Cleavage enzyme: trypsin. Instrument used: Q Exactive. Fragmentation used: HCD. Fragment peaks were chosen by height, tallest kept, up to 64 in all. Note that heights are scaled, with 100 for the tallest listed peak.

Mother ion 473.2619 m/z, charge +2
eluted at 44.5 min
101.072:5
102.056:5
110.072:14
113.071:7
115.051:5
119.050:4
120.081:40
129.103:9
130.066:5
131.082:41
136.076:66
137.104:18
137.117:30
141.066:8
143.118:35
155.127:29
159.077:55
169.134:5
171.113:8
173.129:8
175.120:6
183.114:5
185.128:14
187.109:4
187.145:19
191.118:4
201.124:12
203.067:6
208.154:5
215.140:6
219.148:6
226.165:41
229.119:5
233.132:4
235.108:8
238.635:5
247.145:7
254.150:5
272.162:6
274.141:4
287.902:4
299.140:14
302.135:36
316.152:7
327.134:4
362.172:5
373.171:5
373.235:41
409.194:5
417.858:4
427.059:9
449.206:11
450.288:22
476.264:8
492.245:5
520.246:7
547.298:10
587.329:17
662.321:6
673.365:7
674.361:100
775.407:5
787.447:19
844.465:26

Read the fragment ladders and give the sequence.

Precursor m/z = 473.2619, charge = 2+, neutral mass = 944.509 Da.

Series: y; read from: C-terminus; start: water plus a proton (19.018):
y1 155.127: +136.109 = K(+8.01)
y2 226.165: +71.038 = A
y3 373.235: +147.070 = F
y5 587.329: +214.094 = a gap, perhaps D + V
y6 674.361: +87.032 = S
y7 787.447: +113.086 = L/I
y8 844.465: +57.018 = G
End of the y ladder to MH+: 101.05 = T

b-ion series, N-terminus onward, starting at 1.007 (a proton):
b2 159.077: +158.070 = a gap, perhaps A + S, or G + T
b3 272.162: +113.085 = L/I

Combined: TGLS<gap 214.094>FAK[Label:13C(6)15N(2)]. These steps give only the mass of each gap. L stands for leucine or isoleucine, which have the same mass.

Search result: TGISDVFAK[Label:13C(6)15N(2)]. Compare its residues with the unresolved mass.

214.094 = DV (calculated 214.095)
The whole peptide comes to 944.506 Da, against 944.509 measured.

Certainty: 99%
Peaks accounted for: Imm-F 120.081, a2 131.082, y1-H2O 137.117, b2-H2O 141.066, internal GI-CO 143.118, y1 155.127, b2 159.077, internal GI 171.113, internal IS-CO 173.129, internal IS-H2O 183.114, internal IS 201.124, internal SD 203.067, y2-H2O 208.154, internal VF-CO 219.148, y2 226.165, internal VF 247.145, b3-H2O 254.150, b3 272.162, internal SDV 302.135, internal ISD 316.152, internal DVF 362.172, internal GISD 373.171, y3 373.235, internal SDVF 449.206, y5 587.329, y6 674.361, y7 787.447, y8 844.465